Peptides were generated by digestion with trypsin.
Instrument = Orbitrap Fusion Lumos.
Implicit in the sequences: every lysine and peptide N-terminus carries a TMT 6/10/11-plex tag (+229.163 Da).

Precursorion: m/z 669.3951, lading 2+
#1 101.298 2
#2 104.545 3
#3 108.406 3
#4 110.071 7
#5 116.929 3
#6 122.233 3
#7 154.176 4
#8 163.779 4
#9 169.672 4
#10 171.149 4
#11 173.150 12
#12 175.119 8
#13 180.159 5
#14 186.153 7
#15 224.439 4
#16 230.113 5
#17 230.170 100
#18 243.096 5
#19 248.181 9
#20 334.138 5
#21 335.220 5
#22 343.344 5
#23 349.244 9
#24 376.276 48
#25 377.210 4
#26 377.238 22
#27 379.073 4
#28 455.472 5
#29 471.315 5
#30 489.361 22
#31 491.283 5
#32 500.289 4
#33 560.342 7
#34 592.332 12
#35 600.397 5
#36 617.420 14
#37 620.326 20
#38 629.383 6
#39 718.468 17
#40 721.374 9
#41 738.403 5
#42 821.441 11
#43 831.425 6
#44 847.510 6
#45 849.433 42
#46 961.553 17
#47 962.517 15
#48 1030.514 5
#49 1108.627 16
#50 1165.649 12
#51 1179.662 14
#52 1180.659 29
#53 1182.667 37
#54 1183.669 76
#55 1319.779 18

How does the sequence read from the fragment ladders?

The 2+ precursor ion, m/z 669.3951, has neutral mass 1336.776 Da.

From the C-terminus, the y series, with water plus one proton (19.018) as its origin:
y1 376.276: +357.258 = K(+229.16)
y2 489.361: +113.085 = L/I
y3 617.420: +128.059 = Q
y4 718.468: +101.048 = T
y5 847.510: +129.042 = E
y6 961.553: +114.043 = N
Remainder from the last y ion to MH+: 376.23 = F with the terminal +229.16

b-ion series, N-terminus onward, starting at 1.007 (a proton):
b1 377.238: +376.231 = F with the terminal +229.16
b2 491.283: +114.045 = N
b3 620.326: +129.043 = E
b4 721.374: +101.048 = T
b5 849.433: +128.059 = Q
b6 962.517: +113.084 = L/I
Final b -> MH+ less water: 357.26 = K(+229.16)

Matched peptide: FNETQIK. Calculated mass: 1336.776 Da. The masses do not tell L from I, so that choice is not read from the ladders.

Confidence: 0.99
What each peak is:
376.276: y1+
489.361: y2+
617.420: y3+
718.468: y4+
847.510: y5+
961.553: y6+
377.238: b1+
491.283: b2+
620.326: b3+
721.374: b4+
849.433: b5+
962.517: b6+
600.397: y3-NH3+
831.425: b5-H2O+
349.244: a1+
592.332: a3+
821.441: a5+
230.170: whole tag